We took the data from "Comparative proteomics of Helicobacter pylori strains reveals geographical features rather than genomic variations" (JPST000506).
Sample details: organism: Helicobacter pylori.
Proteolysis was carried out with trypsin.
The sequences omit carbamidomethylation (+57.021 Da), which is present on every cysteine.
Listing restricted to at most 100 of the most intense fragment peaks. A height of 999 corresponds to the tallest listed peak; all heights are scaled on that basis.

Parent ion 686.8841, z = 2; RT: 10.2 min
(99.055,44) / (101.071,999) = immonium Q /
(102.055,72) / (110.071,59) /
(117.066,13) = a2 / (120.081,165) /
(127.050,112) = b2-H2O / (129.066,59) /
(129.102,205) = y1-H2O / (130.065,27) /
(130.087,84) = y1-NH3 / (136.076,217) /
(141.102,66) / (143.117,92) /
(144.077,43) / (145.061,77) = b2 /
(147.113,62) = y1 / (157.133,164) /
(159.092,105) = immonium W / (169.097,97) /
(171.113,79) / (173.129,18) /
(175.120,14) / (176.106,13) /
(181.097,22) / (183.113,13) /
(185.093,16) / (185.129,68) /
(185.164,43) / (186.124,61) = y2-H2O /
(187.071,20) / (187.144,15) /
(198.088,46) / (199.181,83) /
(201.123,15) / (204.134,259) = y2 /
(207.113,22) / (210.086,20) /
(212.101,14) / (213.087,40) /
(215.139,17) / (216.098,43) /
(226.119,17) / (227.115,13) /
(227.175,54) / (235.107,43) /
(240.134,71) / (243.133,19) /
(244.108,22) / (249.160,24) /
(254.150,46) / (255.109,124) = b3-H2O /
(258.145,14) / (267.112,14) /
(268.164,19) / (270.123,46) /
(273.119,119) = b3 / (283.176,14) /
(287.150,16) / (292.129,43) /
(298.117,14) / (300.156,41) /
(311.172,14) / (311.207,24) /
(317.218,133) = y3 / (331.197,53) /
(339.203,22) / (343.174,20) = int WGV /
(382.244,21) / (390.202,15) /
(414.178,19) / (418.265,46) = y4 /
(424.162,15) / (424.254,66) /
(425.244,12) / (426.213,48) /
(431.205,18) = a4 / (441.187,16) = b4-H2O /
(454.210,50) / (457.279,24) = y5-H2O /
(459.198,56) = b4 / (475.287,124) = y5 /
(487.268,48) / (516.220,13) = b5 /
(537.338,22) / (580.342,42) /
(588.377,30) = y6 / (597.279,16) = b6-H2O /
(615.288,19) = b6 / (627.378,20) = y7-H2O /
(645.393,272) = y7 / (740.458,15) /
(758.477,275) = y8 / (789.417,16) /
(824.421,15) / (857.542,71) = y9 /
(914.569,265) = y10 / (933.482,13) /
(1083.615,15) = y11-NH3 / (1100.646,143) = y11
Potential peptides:
  GSQWGVIGLGTIGK - 99%
Modified residues: none
Formula: C62H101N17O18
Theoretical neutral mass: 1371.7510 Da
Precursor error: +1.9 ppm
Explained intensity: 58%
Neutral mass: 1371.754 Da
Order not fixed by the main ion series: G1-S2